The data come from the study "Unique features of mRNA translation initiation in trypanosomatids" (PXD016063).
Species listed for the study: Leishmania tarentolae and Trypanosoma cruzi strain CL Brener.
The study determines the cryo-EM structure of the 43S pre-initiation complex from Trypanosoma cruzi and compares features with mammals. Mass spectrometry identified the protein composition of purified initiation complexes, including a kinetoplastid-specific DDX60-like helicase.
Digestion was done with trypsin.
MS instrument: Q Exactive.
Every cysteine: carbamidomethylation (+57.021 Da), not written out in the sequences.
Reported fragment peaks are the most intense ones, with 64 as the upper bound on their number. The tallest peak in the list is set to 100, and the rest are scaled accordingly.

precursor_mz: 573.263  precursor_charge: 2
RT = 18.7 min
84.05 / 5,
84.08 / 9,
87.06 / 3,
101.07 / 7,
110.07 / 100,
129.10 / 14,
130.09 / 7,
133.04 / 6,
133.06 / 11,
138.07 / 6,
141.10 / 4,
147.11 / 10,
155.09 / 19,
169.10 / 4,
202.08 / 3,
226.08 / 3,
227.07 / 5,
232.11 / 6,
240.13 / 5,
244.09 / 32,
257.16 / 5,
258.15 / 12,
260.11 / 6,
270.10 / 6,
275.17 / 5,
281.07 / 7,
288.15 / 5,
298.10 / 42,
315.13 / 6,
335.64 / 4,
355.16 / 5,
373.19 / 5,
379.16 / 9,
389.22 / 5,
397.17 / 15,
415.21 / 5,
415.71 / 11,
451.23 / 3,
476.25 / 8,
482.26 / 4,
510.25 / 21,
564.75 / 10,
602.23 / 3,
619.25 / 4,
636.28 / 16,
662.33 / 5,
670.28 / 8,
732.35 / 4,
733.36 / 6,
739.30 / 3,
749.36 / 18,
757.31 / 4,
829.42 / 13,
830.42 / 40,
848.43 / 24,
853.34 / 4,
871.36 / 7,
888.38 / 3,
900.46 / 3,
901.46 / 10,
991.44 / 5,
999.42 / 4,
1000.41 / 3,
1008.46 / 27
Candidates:
#1 HCVICSNQK, probability 99%
Modifications: only the fixed ones | Chemical formula: C45H76N16O15S2 | Calculated monoisotopic mass: 1144.5117 Da | Intensity explained: 74% | Backbone bonds with an ion: 8 of 8
Identified fragments: 110.07 immonium H, 298.10 b2, 830.42 y7-H2O, 1008.46 y8, 848.43 y7, 510.25 b4, 749.36 y6, 636.28 y5, 397.17 b3, 129.10 y1-H2O, 258.15 y2-NH3, 415.71 y7-H2O^2+, 564.75 parent-NH3^2+, 147.11 y1, 84.08 immonium K-NH3, 670.28 b5, 476.25 y4, 130.09 y1-NH3, 871.36 b7, 101.07 immonium Q, 232.11 int CV-CO, 270.10 a2, 133.04 immonium C(cam), 260.11 int CV, 275.17 y2, 991.44 y8-NH3, 257.16 y2-H2O, 84.05 immonium Q-NH3, 389.22 y3, 373.19 int CVI, 482.26 a4, 619.25 y5-NH3, 757.31 b6, 999.42 b8, 853.34 b7-H2O, 335.64 b5^2+, 739.30 b6-H2O, 87.06 immonium N, 202.08 int SN